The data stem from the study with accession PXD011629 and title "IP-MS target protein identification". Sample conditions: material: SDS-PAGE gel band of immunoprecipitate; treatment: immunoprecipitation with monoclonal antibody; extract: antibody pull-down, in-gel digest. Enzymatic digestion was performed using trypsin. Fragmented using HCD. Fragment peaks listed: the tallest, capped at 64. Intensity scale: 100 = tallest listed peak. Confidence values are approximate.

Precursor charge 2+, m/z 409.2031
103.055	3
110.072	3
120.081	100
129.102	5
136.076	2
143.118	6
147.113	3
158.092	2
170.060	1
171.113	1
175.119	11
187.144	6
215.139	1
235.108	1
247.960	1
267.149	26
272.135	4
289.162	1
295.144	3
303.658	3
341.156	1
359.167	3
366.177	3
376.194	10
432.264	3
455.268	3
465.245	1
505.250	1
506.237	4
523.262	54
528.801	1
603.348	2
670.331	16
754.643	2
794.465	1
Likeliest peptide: FFGFGSR
Certainty: 0.75
Also possible: FFFGGSR, 0.10
Measured neutral mass: 816.392 Da
Marked peaks, taking the likeliest candidate:
imm(F)	120.081
y1-NH3+	158.092
y1+	175.119
a2+	267.149
b2+	295.144
y5-H2O+	505.250
y5-NH3+	506.237
y5+	523.262
y6+	670.331